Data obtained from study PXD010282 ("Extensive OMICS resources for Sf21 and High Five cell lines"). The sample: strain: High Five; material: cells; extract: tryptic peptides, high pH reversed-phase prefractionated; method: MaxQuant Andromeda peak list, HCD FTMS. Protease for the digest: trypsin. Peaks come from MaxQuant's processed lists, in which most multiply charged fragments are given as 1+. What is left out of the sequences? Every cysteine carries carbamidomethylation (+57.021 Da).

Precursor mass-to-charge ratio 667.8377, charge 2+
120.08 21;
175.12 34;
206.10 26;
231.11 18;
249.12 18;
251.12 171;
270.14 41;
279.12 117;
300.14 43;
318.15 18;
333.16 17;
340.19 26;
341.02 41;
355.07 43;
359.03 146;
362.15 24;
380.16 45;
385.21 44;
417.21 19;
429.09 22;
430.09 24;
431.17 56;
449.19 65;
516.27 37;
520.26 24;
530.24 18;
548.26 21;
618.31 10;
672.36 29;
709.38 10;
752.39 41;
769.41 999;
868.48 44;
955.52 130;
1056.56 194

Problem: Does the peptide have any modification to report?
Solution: Negative.

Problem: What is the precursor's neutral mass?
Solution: Multiplying (m/z − 1.00728) by 2 gives a neutral mass of 1333.661 Da.

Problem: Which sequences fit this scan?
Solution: MFTSVPGVFGHR, probability 0.99

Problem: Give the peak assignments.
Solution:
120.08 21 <F immonium>;
175.12 34 <y1>;
206.10 26 <unassigned>;
231.11 18 <int FT-H2O>;
249.12 18 <int FT>;
251.12 171 <a2>;
270.14 41 <unassigned>;
279.12 117 <b2>;
300.14 43 <unassigned>;
318.15 18 <unassigned>;
333.16 17 <unassigned>;
340.19 26 <unassigned>;
341.02 41 <unassigned>;
355.07 43 <unassigned>;
359.03 146 <unassigned>;
362.15 24 <b3-H2O>;
380.16 45 <b3>;
385.21 44 <y7^2>;
417.21 19 <unassigned>;
429.09 22 <unassigned>;
430.09 24 <unassigned>;
431.17 56 <unassigned>;
449.19 65 <b4-H2O>;
516.27 37 <y4>;
520.26 24 <unassigned>;
530.24 18 <unassigned>;
548.26 21 <b5-H2O>;
618.31 10 <unassigned>;
672.36 29 <y6>;
709.38 10 <unassigned>;
752.39 41 <y7-NH3>;
769.41 999 <y7>;
868.48 44 <y8>;
955.52 130 <y9>;
1056.56 194 <y10>

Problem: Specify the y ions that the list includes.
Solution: y1, y4, y6, y7, y8, y9 and y10.

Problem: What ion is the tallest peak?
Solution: The identity of the m/z 769.41 peak is y7: the last 7 residues (PGVFGHR), charge 1+.

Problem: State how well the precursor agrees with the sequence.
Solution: That is an error of +0.5 ppm, since the calculated m/z is 667.8373.